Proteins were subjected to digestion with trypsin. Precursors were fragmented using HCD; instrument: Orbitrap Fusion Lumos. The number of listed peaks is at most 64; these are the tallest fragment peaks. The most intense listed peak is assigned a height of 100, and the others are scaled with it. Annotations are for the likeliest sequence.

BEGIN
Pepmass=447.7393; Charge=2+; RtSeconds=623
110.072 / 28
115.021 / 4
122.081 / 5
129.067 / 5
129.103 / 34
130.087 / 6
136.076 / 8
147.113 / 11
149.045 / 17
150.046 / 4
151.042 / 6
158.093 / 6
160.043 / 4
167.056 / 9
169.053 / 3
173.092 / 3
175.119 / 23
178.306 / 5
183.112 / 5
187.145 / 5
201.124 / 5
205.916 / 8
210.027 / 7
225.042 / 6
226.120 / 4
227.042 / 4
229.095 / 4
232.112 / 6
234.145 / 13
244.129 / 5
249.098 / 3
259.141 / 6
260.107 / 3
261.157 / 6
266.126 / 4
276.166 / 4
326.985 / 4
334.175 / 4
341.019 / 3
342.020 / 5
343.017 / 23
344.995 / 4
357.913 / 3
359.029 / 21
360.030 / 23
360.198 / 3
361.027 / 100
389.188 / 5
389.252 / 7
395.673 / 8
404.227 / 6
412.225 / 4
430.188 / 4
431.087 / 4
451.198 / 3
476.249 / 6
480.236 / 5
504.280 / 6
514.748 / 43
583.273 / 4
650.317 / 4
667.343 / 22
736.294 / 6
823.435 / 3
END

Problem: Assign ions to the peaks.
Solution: y1 (147.113), y2 (261.157), y3 (389.252), y4 (504.280), y5 (667.343), y5++ (334.175), y7 (823.435), y7++ (412.225), b2 (129.067), y1-H2O (129.103), y1-NH3 (130.087), y2-NH3 (244.129), y5-NH3 (650.317), Y immonium (136.076)

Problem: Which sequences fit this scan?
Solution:
#1 AGVYDKNK, 0.99

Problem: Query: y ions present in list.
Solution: y1, y2, y3, y4, y5 and y7.

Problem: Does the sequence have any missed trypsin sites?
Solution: Count: 1. Location: after K6.

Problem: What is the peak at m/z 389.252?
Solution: Peak m/z 389.252 -> y3: the last 3 residues (KNK), charge 1+.

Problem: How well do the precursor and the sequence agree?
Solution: The calculated m/z equals 447.7376; accordingly, the error equals +3.8 ppm.